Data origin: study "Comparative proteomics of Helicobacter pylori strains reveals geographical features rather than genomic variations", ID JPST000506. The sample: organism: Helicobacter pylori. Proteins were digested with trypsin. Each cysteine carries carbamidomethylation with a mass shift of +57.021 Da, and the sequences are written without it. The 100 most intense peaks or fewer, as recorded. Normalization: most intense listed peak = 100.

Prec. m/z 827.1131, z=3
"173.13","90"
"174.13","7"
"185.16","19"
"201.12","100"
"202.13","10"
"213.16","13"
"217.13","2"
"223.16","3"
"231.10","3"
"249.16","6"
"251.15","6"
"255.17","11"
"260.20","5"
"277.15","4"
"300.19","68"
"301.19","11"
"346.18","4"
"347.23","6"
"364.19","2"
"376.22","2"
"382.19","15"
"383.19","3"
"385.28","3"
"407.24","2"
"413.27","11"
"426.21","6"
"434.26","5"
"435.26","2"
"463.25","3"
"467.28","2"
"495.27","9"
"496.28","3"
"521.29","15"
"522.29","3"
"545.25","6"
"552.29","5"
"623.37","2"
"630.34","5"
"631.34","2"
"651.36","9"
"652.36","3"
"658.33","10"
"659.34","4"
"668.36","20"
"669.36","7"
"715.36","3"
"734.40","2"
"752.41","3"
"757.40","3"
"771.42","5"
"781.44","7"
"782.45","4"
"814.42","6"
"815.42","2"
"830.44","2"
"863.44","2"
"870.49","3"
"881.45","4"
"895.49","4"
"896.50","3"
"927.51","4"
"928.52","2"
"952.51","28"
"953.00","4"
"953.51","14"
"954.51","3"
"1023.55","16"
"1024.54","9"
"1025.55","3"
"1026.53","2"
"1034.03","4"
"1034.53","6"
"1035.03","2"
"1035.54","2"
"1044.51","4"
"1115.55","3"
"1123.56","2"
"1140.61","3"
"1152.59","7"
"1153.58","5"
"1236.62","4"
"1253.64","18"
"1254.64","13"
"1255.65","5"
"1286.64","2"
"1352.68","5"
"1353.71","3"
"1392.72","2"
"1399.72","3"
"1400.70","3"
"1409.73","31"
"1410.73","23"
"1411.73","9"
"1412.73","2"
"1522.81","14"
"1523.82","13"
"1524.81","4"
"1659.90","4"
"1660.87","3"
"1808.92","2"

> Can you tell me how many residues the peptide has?
The peptide is 23 residues long.

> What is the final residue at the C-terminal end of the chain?
Lysine, written K.

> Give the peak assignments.
| m/z | ion |
|---|---|
| 260.20 | y2 |
| 347.23 | y3 |
| 434.26 | y4 |
| 521.29 | y5 |
| 668.36 | y6 |
| 781.44 | y7 |
| 895.49 | y8 |
| 952.51 | y9 |
| 1023.55 | y10 |
| 1152.59 | y11 |
| 1253.64 | y12 |
| 1409.73 | y14 |
| 1522.81 | y15 |
| 830.44 | y16++ |
| 1034.03 | y19++ |
| 201.12 | b2 |
| 300.19 | b3 |
| 413.27 | b4 |
| 173.13 | a2 |
| 385.28 | a4 |
| 185.16 | int(LV-CO) |
| 213.16 | int(LV) |
| 223.16 | int(HL-CO) |
| 231.10 | int(TE) |
| 249.16 | int(IY-CO) |
| 251.15 | int(HL) |
| 277.15 | int(IY) |
| 376.22 | int(VIY) |
| 382.19 | int(PFH) |
| 407.24 | int(HLGV) |
| 495.27 | int(PFHL) |
| 545.25 | int(YPFH) |
| 552.29 | int(PFHLG) |
| 651.36 | int(PFHLGV) |
| 174.13 | a2 isotope |
| 202.13 | b2 isotope |
| 301.19 | b3 isotope |
| 383.19 | int(PFH) isotope |
| 435.26 | y4 isotope |
| 496.28 | int(PFHL) isotope |
| 522.29 | y5 isotope |
| 652.36 | int(PFHLGV) isotope |
| 669.36 | y6 isotope |
| 782.45 | y7 isotope |
| 896.50 | y8 isotope |
| 953.51 | y9 isotope |
| 954.51 | y9 2nd isotope |
| 1024.54 | y10 isotope |
| 1025.55 | y10 2nd isotope |
| 1034.53 | y19++ isotope |
| 1035.03 | y19++ 2nd isotope |
| 1035.54 | y19++ 3rd isotope |
| 1153.58 | y11 isotope |
| 1254.64 | y12 isotope |
| 1255.65 | y12 2nd isotope |
| 1410.73 | y14 isotope |
| 1411.73 | y14 2nd isotope |
| 1412.73 | y14 3rd isotope |
| 1523.82 | y15 isotope |
| 1524.81 | y15 2nd isotope |

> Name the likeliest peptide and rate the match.
SLVIYPFHLGVTEAGNLFSSSIK, firm

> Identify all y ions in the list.
y2, y3, y4, y5, y6, y7, y8, y9, y10, y11, y12, y14, y15, y16 and y19.